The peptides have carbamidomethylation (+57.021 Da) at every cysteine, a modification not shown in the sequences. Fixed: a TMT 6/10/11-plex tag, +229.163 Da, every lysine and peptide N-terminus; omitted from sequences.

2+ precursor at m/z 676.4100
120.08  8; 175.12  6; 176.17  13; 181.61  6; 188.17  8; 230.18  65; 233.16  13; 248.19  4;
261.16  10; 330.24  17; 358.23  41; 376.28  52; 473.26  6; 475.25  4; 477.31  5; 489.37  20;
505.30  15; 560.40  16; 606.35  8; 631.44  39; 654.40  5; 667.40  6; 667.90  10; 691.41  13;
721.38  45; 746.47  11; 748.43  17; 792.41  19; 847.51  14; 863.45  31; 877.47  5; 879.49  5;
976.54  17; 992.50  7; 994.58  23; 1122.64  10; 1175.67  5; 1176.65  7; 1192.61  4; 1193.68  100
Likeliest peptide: QFTDAAIK - 99%
Elemental formula: C56[13C]8H104N12[15N]2O17
Calculated monoisotopic mass: 1350.7913 Da
Precursor error: +10.5 ppm
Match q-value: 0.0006
From protein: Superoxide dismutase [Fe] (sodB, P0AGD5)
Organism: Escherichia coli
Precursor neutral mass: 1350.805 Da
Stretches of unproven order: none
Fragment annotation:
m/z 120.08: imm F
m/z 330.24: a_1
m/z 358.23: b_1
m/z 376.28: y_1
m/z 477.31: a_2
m/z 489.37: y_2
m/z 505.30: b_2
m/z 560.40: y_3
m/z 606.35: b_3
m/z 631.44: y_4
m/z 667.40: parent-H2O++
m/z 667.90: parent-NH3++
m/z 721.38: b_4
m/z 746.47: y_5
m/z 792.41: b_5
m/z 847.51: y_6
m/z 863.45: b_6
m/z 976.54: b_7
m/z 994.58: y_7

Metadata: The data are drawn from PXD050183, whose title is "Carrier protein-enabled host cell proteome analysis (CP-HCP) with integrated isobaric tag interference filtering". Source species: Escherichia coli. The study tests how a high-abundance recombinant protein (BSA) interferes with quantification of E. coli host cell proteins in TMT-multiplexed carrier-proteome experiments. It compares MS2 and MS3 (SPS with real-time search) acquisition methods and introduces an interference detection channel to flag co-isolation and co-fragmentation. Digested with trypsin. Precursors were fragmented using HCD; instrument: Orbitrap Fusion.